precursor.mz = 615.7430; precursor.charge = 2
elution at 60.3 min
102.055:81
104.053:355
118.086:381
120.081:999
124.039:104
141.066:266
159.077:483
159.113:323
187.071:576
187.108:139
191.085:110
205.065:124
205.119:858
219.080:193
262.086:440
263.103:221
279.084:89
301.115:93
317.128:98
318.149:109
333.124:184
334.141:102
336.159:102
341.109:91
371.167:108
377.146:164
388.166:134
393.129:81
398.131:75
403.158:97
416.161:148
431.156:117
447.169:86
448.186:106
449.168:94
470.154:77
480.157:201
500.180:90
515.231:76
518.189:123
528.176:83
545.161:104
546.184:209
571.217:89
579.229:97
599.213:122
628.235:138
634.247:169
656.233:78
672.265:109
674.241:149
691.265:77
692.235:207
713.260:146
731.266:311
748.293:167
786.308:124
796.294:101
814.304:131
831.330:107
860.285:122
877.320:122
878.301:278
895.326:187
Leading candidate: GEFDNAGGM[+15.9949]MSV
Chance of being right: 99%
Modified residues: oxidation on M9; Theoretical neutral mass: 1229.4693 Da; Precursor error: +1.8 ppm; Matched intensity: 69%; Bonds covered: 9 of 11; Source protein: Serine/threonine-protein phosphatase PP1-beta catalytic subunit (PPP1CB, P62140); Species: Homo sapiens; Neutral mass: 1229.471 Da; Residues the ladder does not order: G1-E2, N5-A6
Assignments: 120.08 -> immonium F, 205.12 -> y2, 187.07 -> b2, 159.08 -> a2, 262.09 -> internal GGM[+15.9949], 118.09 -> y1, 104.05 -> immonium M, 731.27 -> b8-17, 878.30 -> b9-17, 263.10 -> internal FD, 546.18 -> b5-17, 219.08 -> internal MS, 895.33 -> b9, 333.12 -> internal AGGM[+15.9949], 634.25 -> b6, 748.29 -> b8, 377.15 -> internal FDN, 674.24 -> b7-17, 187.11 -> y2-18, 205.07 -> internal GM[+15.9949], 877.32 -> b9-18, 431.16 -> b4-18, 191.09 -> internal MS-28, 318.15 -> y3-18, 831.33 -> b9-64, 448.19 -> internal FDNA, 336.16 -> y3, 334.14 -> b3, 579.23 -> y6-18, 449.17 -> b4, 301.12 -> internal DNA, 279.08 -> internal M[+15.9949]M, 393.13 -> internal GGM[+15.9949]M, 102.06 -> immonium E, 691.27 -> b7

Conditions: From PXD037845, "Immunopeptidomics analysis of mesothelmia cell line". Sample organism: Homo sapiens. There was no protease digestion in this experiment. Mass spectrometer used: Orbitrap Fusion.